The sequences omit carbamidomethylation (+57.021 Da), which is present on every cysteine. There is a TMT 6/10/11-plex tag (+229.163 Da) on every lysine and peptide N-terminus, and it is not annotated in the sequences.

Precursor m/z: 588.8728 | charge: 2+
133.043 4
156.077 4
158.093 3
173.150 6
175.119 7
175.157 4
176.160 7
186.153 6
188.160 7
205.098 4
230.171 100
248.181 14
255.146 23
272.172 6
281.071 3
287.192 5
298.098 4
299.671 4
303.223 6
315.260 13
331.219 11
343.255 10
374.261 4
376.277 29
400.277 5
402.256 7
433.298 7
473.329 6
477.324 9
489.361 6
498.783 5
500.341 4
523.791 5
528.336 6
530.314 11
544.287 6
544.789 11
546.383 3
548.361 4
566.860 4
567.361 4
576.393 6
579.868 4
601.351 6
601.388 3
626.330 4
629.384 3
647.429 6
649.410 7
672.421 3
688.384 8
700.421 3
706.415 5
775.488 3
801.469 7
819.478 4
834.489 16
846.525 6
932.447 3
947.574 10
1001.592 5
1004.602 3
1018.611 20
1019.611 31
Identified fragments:
intact tag: 230.171
a1: 303.223
b1: 331.219
a2: 374.261
y1: 376.277
b2: 402.256
y2: 489.361
b3: 530.314
y3: 576.393
prec-H2O^2+: 579.868
b4: 601.351
y4: 647.429
b5: 688.384
y5: 775.488
b6: 801.469
y6: 846.525
Best hit: TAQASLK
Match confidence: 0.98
Could also be: none found
Molecular formula: C46[13C]8H95N11[15N]2O15
Monoisotopic mass: 1175.7280 Da
Error: +2.6 ppm
Share of listed intensity explained: 40%
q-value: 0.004
Neutral mass: 1175.731 Da
Order not shown by the fragments: none

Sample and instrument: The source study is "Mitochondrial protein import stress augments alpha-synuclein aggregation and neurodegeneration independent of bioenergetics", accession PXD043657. The sample was prepared from Mus musculus. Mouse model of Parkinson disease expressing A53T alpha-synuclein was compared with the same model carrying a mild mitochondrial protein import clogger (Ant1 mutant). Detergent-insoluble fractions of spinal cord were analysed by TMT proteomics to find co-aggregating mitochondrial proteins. Experimental condition: material: spinal cord, Triton X-100 insoluble fraction; extract: 0.5% Triton X-100 insoluble fraction. Digest: trypsin. Spectra were acquired on Orbitrap Fusion Lumos.